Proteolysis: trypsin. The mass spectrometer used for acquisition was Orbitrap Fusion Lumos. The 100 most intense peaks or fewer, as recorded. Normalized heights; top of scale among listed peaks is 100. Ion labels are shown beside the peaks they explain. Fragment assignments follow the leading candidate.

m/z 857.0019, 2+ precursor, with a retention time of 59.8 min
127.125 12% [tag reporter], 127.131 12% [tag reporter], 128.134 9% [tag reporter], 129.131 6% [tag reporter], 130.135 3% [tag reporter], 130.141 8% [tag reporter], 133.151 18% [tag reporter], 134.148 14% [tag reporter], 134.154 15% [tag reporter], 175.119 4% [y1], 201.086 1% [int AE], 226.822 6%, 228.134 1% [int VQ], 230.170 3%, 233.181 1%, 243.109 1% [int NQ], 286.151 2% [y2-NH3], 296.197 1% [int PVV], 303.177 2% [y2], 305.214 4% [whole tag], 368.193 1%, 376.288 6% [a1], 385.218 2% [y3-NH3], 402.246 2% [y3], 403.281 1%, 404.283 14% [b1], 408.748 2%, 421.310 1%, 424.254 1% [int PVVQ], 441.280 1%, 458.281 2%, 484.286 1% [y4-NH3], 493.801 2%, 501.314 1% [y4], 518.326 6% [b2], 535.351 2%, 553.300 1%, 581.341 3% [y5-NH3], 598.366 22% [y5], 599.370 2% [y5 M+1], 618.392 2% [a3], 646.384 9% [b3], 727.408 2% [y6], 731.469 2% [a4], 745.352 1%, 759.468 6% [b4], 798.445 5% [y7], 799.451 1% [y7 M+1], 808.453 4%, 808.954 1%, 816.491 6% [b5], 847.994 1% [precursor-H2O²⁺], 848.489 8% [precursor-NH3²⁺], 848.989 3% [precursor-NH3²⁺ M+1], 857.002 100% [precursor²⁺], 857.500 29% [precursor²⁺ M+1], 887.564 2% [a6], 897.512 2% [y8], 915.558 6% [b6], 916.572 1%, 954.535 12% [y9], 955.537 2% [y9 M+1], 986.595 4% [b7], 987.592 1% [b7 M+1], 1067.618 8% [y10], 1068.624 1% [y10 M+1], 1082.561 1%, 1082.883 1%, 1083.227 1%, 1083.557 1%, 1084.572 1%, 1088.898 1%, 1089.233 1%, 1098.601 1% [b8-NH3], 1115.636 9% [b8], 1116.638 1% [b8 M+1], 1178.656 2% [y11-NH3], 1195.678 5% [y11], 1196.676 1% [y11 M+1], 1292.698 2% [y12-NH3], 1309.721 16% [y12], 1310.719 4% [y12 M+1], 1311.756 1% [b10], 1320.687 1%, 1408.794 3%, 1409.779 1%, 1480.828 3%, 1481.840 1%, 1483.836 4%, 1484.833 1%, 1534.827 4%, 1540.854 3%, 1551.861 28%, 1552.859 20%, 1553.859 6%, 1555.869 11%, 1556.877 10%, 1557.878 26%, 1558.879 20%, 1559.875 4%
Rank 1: [+304.2071]-VNQLGVAEPVVQR
Estimated confidence: very strong, 99%
Calculated monoisotopic mass: 1711.9906 Da
Cleavages seen: 12 of 12
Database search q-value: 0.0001